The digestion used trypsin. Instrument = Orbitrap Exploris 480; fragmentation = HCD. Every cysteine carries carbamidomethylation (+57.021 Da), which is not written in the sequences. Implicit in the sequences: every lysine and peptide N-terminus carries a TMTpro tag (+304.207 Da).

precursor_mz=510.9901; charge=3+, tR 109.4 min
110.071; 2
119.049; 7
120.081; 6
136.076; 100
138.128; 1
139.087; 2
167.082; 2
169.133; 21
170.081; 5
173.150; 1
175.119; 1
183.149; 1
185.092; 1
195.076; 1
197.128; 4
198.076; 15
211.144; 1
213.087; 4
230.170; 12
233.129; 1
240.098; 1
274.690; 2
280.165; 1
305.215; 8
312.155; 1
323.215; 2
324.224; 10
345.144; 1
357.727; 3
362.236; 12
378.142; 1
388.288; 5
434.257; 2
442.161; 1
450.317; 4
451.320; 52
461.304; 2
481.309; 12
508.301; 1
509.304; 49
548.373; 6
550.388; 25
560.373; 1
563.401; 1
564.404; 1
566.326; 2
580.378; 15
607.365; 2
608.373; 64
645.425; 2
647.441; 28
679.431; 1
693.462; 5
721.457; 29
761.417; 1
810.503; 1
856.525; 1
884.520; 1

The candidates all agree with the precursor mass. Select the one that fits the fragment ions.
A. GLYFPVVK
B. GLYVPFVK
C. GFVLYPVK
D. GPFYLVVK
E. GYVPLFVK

C
Matched b and y ions per candidate: 3 for A, 3 for B, 10 for C, 3 for D and 3 for E.

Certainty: 99%
Fragment annotation:
136.076,immonium Y
608.373,b3
451.320,y1
509.304,b2
721.457,b4
647.441,y3
550.388,y2
169.133,int. PV-CO
580.378,a3
481.309,a2
362.236,b1
324.224,y3^2+
305.215,tag ion
120.081,immonium F
693.462,a4
197.128,int. PV
884.520,b5
856.525,a5
810.503,y4